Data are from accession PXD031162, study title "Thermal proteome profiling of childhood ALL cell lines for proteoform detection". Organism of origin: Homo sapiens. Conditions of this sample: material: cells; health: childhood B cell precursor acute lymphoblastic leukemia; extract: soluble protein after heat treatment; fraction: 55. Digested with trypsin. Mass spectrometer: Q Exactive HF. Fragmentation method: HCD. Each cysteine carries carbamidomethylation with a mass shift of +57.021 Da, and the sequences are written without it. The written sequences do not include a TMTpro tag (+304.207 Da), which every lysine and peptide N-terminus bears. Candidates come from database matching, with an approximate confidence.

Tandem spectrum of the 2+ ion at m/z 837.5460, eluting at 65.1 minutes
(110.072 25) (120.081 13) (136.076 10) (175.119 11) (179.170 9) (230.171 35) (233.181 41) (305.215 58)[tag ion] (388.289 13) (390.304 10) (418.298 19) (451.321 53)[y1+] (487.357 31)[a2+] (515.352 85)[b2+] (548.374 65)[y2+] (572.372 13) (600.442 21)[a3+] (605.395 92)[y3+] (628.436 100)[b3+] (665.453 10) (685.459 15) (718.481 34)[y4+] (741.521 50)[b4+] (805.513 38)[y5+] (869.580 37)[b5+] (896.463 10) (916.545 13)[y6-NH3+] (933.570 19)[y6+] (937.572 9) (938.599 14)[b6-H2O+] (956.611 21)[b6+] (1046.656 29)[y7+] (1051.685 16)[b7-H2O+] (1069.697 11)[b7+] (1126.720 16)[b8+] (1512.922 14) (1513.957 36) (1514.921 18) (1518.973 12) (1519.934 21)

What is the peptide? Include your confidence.
PLILQSLGPK (0.99)